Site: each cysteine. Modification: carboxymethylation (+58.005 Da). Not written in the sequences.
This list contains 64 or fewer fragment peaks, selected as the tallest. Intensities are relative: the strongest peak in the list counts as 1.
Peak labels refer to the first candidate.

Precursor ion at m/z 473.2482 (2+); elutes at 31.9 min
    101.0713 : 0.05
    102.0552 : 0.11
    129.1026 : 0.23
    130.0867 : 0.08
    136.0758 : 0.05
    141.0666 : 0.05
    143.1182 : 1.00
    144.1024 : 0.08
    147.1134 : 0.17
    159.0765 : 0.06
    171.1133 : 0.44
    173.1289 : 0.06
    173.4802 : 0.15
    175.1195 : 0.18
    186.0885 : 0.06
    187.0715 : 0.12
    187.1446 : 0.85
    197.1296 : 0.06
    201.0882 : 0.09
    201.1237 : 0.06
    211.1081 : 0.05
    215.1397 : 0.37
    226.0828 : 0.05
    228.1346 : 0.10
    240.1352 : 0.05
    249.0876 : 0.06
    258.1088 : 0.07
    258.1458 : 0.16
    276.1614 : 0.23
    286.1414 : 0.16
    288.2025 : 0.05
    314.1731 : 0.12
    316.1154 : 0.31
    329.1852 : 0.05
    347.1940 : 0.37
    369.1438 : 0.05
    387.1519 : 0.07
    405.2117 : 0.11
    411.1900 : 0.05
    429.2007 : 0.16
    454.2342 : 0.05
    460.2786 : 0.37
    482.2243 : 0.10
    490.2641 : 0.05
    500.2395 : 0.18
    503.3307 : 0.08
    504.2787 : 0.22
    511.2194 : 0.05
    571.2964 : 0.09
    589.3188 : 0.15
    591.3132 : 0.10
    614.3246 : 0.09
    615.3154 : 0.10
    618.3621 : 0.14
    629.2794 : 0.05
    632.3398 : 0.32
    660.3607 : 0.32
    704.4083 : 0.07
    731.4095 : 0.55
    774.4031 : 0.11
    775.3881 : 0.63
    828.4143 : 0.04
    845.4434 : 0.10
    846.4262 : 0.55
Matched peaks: 143.1182 (a_2) | 775.3881 (y_7) | 846.4262 (y_8) | 171.1133 (b_2) | 460.2786 (y_4) | 347.1940 (y_3) | 660.3607 (y_6) | 316.1154 (int. N(+0.98)AE) | 129.1026 (y_1-18) | 147.1134 (y_1) | 429.2007 (int. N(+0.98)AEL) | 258.1458 (a_3) | 286.1414 (b_3) | 589.3188 (y_5) | 187.0715 (int. AN(+0.98)) | 314.1731 (int. AEL) | 102.0552 (imm(E)) | 201.0882 (int. AE) | 130.0867 (y_1-17) | 387.1519 (int. AN(+0.98)AE) | 258.1088 (int. AN(+0.98)A) | 159.0765 (int. AN(+0.98)-28) | 329.1852 (y_3-18) | 828.4143 (y_8-18)
Top hit: VAN(+0.98)AELAEK - 0.99
Elemental formula: C40H68N10O16 | Calculated monoisotopic mass: 944.4815 Da | Precursor error: +0.4 ppm | Protein match: Paramyosin (MEDL_24660, A0A8S3RM96) | Location: 412-420 | Species: Mytilus edulis | Neutral mass: 944.482 Da | Order not shown by the fragments: A7-E8

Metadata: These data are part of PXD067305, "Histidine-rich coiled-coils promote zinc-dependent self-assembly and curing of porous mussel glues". Taxon: Mytilus edulis. Proteolysis: trypsin. Analysis was carried out on Orbitrap Fusion.